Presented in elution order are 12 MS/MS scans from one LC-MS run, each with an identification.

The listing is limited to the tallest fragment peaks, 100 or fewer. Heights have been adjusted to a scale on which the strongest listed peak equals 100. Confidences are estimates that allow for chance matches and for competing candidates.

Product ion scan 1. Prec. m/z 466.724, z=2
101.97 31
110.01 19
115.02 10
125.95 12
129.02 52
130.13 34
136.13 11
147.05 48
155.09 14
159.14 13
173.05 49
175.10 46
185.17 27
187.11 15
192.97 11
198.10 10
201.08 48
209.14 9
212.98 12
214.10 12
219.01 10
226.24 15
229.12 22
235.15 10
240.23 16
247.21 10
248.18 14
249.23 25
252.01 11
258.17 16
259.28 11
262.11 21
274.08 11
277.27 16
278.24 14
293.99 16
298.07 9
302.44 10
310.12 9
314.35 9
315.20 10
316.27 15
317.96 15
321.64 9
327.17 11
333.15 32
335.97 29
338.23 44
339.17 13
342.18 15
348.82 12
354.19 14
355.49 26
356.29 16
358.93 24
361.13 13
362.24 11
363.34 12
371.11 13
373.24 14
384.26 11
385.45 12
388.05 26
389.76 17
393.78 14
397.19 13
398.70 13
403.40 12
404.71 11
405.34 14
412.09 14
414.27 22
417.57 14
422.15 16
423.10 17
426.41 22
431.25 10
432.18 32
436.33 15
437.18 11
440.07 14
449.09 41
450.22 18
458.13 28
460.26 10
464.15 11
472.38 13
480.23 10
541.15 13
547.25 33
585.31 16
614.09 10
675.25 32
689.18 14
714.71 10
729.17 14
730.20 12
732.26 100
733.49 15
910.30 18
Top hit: AEGQDVASR, almost certain, 99%
Peaks accounted for:
173.05 a2
175.10 y1
201.08 b2
258.17 b3
262.11 y2
333.15 y3
338.23 y6^2
432.18 y4
547.25 y5
675.25 y6
732.26 y7

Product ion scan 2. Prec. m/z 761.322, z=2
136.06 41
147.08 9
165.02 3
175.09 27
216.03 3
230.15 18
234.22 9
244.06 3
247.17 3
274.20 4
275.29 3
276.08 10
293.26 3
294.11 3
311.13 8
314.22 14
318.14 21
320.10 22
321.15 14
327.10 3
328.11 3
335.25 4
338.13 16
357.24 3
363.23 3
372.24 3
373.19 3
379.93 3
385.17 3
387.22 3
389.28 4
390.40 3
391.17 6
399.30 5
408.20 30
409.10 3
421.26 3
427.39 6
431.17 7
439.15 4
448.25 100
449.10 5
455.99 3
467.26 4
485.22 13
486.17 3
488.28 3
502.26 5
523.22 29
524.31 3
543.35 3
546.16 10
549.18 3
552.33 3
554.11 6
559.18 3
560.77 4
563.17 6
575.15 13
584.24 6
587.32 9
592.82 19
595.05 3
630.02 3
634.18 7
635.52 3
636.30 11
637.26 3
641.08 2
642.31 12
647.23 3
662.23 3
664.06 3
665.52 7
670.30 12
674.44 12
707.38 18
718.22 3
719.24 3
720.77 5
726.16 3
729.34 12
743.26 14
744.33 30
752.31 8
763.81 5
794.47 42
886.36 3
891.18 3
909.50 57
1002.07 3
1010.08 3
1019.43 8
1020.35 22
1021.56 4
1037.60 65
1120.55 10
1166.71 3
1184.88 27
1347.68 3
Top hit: SSYM[+15.9949]QDSAIDSSSK, almost certain, 99%
Peaks accounted for:
136.06 imm(Y)
147.08 a2 or y1
175.09 b2
234.22 y2
320.10 b3-H2O
338.13 b3
391.17 y4-NH3
408.20 y4
409.10 y4 iso1
467.26 b4-H2O
485.22 b4
486.17 b4 iso1
523.22 y5
524.31 y5 iso1
592.82 y11^2
636.30 y6
637.26 y6 iso1
674.44 y12^2
707.38 y7
794.47 y8
886.36 b8
909.50 y9
1019.43 y10-H2O
1037.60 y10
1347.68 y12

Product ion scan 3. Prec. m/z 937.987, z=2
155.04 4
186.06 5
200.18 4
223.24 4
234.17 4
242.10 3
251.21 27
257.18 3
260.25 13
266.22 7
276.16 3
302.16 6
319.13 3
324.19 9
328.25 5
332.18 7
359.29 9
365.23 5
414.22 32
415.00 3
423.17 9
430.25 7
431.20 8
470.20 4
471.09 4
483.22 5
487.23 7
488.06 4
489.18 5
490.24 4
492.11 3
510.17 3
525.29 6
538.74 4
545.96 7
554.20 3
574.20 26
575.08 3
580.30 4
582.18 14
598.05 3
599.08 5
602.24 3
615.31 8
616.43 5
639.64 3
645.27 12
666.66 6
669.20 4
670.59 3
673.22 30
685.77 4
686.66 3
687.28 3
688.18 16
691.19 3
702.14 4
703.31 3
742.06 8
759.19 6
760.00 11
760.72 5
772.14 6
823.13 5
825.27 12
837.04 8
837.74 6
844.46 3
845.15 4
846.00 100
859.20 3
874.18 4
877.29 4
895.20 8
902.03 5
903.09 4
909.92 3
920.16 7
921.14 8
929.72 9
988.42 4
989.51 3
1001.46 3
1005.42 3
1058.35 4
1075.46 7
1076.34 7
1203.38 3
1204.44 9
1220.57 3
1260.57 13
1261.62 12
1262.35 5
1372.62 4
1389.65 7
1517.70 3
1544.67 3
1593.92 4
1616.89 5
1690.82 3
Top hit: GKPGFQGQSSSQAQQVIK, almost certain, 99%
Peaks accounted for:
186.06 b2
242.10 y2-H2O
260.25 y2
266.22 b3-NH3
359.29 y3
615.31 b6 or y5
988.42 y9
989.51 y9 iso1
1075.46 y10
1260.57 y12 or b13
1517.70 y14-H2O

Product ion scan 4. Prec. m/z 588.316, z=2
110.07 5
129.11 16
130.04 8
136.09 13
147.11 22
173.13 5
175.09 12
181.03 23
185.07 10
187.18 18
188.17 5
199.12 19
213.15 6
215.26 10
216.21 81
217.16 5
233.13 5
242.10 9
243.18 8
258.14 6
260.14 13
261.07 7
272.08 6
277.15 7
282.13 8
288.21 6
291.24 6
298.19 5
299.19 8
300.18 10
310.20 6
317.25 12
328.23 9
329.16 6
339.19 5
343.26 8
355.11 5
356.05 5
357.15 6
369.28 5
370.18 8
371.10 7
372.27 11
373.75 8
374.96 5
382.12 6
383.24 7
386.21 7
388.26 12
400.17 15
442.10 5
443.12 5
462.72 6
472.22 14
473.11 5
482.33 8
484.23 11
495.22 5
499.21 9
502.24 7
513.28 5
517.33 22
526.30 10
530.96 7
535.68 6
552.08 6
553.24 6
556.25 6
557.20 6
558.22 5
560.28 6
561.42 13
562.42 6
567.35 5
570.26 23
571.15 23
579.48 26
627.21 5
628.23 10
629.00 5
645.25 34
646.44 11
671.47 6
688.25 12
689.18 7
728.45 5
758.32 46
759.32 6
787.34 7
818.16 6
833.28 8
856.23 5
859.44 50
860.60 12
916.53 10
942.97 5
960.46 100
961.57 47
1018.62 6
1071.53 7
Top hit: SQTTLQEQLK, almost certain, 99%
Peaks accounted for:
129.11 y1-H2O
147.11 y1
199.12 b2-NH3
216.21 b2
242.10 y2-H2O
260.14 y2
299.19 b3-H2O
300.18 b3-NH3
317.25 b3
370.18 y3-H2O
388.26 y3
400.17 b4-H2O
499.21 y4-H2O
513.28 b5-H2O
517.33 y4
579.48 precursor-H2O^2
628.23 y5-NH3
645.25 y5
646.44 y5 iso1
758.32 y6
759.32 y6 iso1
859.44 y7
860.60 y7 iso1
916.53 b8
960.46 y8
961.57 y8 iso1
1071.53 y9-NH3

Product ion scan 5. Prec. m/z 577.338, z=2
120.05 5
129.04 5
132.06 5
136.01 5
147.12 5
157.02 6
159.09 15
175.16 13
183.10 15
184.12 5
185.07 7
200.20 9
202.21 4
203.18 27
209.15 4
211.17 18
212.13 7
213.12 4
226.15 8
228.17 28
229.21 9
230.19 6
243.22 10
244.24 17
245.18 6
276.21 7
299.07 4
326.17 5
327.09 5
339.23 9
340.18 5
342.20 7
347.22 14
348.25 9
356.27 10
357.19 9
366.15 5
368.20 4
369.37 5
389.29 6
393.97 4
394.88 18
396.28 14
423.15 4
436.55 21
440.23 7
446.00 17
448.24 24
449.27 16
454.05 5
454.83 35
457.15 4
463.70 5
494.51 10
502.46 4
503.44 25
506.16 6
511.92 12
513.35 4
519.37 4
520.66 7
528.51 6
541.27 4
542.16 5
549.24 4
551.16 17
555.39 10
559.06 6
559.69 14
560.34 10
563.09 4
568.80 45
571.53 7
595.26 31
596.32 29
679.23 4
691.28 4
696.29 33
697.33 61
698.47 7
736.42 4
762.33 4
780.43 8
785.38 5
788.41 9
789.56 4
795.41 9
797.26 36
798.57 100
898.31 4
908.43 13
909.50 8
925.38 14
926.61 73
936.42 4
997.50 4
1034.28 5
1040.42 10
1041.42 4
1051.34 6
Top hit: RVLPEVTPSR, highly likely, 95%
Peaks accounted for:
129.04 a1
175.16 y1
228.17 a2
244.24 y2-H2O
342.20 y3-NH3
369.37 b3
448.24 b4-H2O
541.27 y5-H2O
568.80 precursor-H2O^2
595.26 b5
785.38 y7
795.41 b7
997.50 y9

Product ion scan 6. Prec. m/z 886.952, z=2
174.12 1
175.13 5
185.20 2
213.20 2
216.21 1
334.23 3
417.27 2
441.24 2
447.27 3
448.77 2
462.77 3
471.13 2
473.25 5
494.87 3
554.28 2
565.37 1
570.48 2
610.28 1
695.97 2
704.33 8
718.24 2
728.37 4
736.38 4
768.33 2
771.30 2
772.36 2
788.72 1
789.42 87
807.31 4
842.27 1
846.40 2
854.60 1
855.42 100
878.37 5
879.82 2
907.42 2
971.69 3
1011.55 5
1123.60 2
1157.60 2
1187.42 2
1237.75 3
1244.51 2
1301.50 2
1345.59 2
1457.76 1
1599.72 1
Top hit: IVSQTSSVENPLENQK, highly likely, 90%
Peaks accounted for:
185.20 a2
728.37 y6
971.69 y8
1237.75 b12-H2O

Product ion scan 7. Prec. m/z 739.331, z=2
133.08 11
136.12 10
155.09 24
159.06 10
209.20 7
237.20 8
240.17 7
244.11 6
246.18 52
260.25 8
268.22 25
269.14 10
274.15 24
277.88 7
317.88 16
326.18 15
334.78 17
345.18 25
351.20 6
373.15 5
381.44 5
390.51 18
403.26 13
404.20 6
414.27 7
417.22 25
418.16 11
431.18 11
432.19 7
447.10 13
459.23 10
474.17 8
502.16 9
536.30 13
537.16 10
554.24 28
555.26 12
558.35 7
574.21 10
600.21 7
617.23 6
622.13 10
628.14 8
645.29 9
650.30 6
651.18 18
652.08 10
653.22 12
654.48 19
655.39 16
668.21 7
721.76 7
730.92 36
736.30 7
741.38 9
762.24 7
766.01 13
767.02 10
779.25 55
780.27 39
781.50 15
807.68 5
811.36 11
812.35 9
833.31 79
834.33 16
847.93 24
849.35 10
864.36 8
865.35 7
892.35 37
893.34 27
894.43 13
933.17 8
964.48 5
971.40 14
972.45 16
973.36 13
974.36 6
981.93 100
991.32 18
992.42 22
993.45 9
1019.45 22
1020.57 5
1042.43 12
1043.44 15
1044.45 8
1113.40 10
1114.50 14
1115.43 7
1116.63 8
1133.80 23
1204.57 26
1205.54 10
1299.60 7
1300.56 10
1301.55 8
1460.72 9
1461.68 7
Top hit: C[+57.0215]LANWPNC[+57.0215]SDLK, almost certain, 99%
Peaks accounted for:
133.08 a1
159.06 imm(W)
246.18 a2
260.25 y2
274.15 b2
345.18 b3
417.22 y7^2
431.18 a4
459.23 b4
558.35 y9-H2O^2
617.23 a5
628.14 b5-NH3
645.29 b5
650.30 y11-H2O^2
736.30 y6
833.31 y7
834.33 y7 iso1
1019.45 y8
1020.57 y8 iso1
1116.63 y9-NH3
1204.57 y10
1205.54 y10 iso1
1299.60 y11-H2O

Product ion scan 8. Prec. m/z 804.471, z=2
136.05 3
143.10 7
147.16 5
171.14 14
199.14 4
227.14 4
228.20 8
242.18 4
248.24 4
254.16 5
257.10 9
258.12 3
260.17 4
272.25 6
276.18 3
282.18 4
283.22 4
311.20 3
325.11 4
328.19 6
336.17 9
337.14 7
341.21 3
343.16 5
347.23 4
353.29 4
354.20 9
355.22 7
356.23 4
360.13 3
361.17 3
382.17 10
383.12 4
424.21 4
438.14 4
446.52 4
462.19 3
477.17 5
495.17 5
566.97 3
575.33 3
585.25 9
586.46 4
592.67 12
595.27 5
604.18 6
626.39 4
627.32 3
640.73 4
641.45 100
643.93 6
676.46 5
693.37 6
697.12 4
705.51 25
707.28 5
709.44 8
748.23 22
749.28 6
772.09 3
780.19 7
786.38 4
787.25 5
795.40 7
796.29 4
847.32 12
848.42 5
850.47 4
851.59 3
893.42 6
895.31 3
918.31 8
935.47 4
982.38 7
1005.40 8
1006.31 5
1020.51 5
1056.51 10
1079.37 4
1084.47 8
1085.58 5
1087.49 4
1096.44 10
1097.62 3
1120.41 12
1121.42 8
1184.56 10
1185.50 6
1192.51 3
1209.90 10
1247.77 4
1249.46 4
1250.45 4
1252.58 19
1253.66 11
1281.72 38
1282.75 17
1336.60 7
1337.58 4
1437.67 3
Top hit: VVKPPGQDLVVESLK, almost certain, 99%
Peaks accounted for:
147.16 y1
171.14 a2
199.14 b2
242.18 y2-H2O
260.17 y2
347.23 y3
424.21 b4
575.33 y5
592.67 y11^2
641.45 y12^2
705.51 y13^2
1087.49 y10
1184.56 y11
1185.50 y11 iso1
1281.72 y12
1282.75 y12 iso1

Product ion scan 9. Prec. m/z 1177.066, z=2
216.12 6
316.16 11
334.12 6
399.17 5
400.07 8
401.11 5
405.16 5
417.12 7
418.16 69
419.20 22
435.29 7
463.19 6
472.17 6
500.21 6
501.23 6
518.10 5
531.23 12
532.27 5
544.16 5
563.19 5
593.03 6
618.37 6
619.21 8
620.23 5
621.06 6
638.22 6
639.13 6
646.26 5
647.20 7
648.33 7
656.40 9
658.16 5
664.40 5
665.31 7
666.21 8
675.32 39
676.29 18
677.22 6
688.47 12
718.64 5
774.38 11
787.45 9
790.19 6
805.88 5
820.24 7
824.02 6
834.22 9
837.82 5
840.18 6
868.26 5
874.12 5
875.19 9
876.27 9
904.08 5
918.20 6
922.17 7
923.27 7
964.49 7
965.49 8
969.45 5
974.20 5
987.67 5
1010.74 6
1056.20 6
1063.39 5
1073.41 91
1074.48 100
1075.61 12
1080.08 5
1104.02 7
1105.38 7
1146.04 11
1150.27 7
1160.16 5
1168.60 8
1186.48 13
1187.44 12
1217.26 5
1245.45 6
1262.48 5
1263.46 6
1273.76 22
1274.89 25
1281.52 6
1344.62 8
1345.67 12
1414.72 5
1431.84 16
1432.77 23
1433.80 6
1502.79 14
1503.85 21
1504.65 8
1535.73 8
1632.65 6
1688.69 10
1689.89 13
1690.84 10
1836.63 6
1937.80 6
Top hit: WETTM[+15.9949]GEASASIPTTVGSLPSSK, almost certain, 99%
Peaks accounted for:
216.12 y2-H2O
316.16 b2
399.17 b3-H2O
400.07 y4-H2O or b3-NH3
417.12 b3
418.16 y4
419.20 y4 iso1
500.21 b4-H2O
518.10 b4
531.23 y5
532.27 y5 iso1
618.37 y6
647.20 b5-H2O
665.31 b5
675.32 y7
676.29 y7 iso1
774.38 y8
834.22 b7-NH3
875.19 y9
922.17 b8
1073.41 y11
1186.48 y12
1187.44 y12 iso1
1262.48 b12-H2O
1273.76 y13
1344.62 y14
1414.72 y15-NH3
1431.84 y15
1502.79 y16
1688.69 y18

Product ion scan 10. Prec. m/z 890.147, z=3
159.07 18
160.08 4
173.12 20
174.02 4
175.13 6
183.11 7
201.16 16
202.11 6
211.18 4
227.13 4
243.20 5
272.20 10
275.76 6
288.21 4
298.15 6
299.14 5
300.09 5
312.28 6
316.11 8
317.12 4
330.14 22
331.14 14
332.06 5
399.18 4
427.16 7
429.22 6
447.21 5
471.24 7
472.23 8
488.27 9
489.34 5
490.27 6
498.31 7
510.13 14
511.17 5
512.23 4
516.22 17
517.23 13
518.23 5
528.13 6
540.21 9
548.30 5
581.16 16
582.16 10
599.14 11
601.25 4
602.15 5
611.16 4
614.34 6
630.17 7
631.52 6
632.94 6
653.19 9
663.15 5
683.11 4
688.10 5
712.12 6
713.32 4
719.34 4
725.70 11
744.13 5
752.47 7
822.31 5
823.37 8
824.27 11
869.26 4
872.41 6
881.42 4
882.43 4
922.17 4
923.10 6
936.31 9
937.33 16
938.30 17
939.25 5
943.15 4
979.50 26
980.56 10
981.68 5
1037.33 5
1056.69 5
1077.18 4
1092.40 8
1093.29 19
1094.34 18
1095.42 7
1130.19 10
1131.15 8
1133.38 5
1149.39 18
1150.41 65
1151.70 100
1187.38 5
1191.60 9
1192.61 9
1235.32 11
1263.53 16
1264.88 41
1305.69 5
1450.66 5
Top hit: [-17.0265]-QEWTAIIPNSQLIVIPYPHNVPR, almost certain, 99%
Peaks accounted for:
159.07 imm(W)
175.13 y1
272.20 y2
399.18 a3
427.16 b3
510.13 b4-H2O
516.22 y13^3
528.13 b4
581.16 b5-H2O
599.14 b5
653.19 y11^2 or y17^3
719.34 y6
882.43 y7
979.50 y8
980.56 y8 iso1
1149.39 b20^2
1191.60 y10

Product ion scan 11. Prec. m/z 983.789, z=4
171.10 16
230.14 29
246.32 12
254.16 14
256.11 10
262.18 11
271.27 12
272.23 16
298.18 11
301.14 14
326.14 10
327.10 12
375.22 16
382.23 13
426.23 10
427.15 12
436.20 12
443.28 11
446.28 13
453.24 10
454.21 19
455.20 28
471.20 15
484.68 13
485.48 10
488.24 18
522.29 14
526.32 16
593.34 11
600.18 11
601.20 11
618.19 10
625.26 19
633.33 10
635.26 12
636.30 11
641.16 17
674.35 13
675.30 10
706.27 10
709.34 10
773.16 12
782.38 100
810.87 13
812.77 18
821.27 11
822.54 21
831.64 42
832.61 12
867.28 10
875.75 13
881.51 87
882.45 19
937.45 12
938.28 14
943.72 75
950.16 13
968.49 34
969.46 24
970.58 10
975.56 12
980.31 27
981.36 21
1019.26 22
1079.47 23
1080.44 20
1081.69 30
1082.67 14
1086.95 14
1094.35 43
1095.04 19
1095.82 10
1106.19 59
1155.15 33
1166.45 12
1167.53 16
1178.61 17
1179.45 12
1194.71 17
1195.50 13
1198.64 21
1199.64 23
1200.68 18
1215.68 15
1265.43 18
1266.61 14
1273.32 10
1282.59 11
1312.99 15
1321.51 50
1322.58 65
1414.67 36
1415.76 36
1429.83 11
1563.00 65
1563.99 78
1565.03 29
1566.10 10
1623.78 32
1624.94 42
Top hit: GLTQAFGGFLIWPDNKPAEEVVPASILLHSNIASLVK, almost certain, 99%
Peaks accounted for:
171.10 b2
246.32 y2
254.16 b3-H2O
272.23 b3
382.23 b4-H2O
446.28 y4
453.24 b5-H2O
454.21 b5-NH3
471.20 b5
618.19 b6
782.38 y15^2
831.64 y8
832.61 y8 iso1
881.51 y25^3
968.49 y9
969.46 y9 iso1
1081.69 y10
1082.67 y10 iso1
1086.95 b20^2 or y30^3
1094.35 y21^2
1178.61 y33^3
1194.71 y11
1321.51 y25^2
1414.67 y26^2
1563.00 y15
1563.99 y15 iso1

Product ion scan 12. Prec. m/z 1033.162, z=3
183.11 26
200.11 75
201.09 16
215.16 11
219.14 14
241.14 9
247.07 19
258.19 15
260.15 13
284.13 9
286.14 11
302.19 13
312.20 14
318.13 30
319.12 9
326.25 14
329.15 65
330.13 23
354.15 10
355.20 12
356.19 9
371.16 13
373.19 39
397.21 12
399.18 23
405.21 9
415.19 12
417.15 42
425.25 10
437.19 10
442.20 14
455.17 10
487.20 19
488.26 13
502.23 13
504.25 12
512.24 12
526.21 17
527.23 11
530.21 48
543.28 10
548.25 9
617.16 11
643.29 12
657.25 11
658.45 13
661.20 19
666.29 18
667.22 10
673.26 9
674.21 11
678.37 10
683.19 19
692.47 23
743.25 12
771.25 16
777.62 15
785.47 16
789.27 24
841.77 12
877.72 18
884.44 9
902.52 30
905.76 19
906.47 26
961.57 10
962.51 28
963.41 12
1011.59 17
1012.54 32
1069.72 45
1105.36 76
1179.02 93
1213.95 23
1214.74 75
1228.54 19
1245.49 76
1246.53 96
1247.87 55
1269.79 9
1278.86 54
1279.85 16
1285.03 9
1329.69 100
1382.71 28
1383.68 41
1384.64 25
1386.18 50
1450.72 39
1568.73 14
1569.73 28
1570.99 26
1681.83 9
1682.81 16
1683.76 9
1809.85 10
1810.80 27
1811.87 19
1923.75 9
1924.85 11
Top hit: AQELTEAFADVIGALWHPDSC[+57.0215]EAVNPTR, almost certain, 99%
Peaks accounted for:
183.11 b2-NH3
200.11 b2
258.19 y2-H2O
329.15 b3
355.20 y3-H2O
373.19 y3
425.25 b4-NH3
442.20 b4
487.20 y4
526.21 b5-NH3
543.28 b5
657.25 y6
743.25 b7
905.76 y16^2
1011.59 y18^2
1228.54 y11-NH3
1245.49 y11
1382.71 y12
1568.73 y13
1681.83 y14
1809.85 y16

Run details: The study covers Homo sapiens and Human coronavirus OC43. Native immunoprecipitation of endogenously tagged proteins from HEK293 cells, on-bead tryptic digestion; reverse-phase nanoLC (EasyNano 1200) coupled to Orbitrap Fusion Lumos. Sample conditions: strain: HEK293; material: cells. The protein sample was treated with trypsin for digestion. Fragmentation was carried out by HCD, with Orbitrap Fusion Lumos as the instrument. Expect fragment mass errors of up to 0.5 m/z.